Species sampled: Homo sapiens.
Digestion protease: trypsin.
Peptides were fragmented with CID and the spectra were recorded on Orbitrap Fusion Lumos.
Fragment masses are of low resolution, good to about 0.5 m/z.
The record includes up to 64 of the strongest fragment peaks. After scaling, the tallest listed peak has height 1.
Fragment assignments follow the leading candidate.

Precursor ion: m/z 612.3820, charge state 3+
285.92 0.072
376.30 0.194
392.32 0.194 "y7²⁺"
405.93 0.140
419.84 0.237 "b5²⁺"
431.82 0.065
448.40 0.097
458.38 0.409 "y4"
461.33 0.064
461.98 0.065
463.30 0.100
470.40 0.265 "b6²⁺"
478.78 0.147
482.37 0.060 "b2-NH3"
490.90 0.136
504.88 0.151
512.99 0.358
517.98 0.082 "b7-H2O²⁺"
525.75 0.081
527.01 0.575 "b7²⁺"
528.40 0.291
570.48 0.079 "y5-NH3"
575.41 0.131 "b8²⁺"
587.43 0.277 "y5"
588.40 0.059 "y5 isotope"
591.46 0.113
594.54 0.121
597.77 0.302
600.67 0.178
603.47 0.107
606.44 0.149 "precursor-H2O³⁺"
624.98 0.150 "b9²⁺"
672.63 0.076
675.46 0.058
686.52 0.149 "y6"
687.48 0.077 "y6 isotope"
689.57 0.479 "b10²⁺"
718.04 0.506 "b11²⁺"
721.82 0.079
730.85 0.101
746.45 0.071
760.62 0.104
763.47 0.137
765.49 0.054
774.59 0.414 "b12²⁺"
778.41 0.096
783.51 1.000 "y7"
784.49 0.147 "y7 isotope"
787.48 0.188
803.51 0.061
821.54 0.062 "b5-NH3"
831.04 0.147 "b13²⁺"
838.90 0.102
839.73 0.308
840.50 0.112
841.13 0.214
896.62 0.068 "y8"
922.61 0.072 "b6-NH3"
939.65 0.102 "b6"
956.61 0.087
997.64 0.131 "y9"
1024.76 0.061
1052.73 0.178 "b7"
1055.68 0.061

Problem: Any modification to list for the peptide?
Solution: Modified: yes (a TMT 6/10/11-plex tag on the N-terminus).

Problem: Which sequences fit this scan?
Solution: (+229.16)-LRPLETLPVEGLIR
Estimated probability: 99%
Not ruled out: none

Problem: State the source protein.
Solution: Cytoplasmic dynein 1 heavy chain 1 (DYNC1H1, Q14204), residues 2810 to 2823.

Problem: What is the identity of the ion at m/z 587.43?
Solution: m/z 587.43 represents y5, namely the last 5 residues (EGLIR), charge 1+.

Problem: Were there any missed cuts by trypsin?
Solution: Count: 0.